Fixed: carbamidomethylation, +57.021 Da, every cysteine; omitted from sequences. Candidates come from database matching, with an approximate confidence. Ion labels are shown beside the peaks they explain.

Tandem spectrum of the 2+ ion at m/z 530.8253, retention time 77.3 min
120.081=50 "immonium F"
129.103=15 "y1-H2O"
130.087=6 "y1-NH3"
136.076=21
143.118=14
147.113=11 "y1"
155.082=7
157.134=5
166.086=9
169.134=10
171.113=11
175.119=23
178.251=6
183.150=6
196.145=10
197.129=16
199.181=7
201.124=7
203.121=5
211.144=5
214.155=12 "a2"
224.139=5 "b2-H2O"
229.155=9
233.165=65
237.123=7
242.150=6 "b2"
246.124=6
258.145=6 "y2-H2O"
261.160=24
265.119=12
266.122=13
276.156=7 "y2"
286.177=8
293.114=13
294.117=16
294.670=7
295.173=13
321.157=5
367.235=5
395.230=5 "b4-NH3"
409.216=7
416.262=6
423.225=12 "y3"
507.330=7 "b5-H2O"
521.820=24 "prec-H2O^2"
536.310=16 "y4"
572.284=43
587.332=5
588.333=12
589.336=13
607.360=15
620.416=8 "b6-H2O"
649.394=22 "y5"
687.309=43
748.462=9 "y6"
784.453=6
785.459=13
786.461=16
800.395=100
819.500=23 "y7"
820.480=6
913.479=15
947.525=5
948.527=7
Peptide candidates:
#1 QLAVILFEK	99%
Modifications: none
Calculated mass: 1059.6328 Da
Error: +3.0 ppm
Matched intensity: 26%
Looks chimeric with: FLLDYAYR, charge 2, m/z 530.78; its peaks: 175.12 = y1, 261.16 = b2, 572.28 = y4, 687.31 = y5, 800.40 = y6, 913.48 = y7

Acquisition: Species of origin: Moorella thermoacetica ATCC 39073. Sample conditions: strain: ATCC 39073. Digestion was done with trypsin. Recorded with HCD fragmentation (instrument: Orbitrap Fusion Lumos).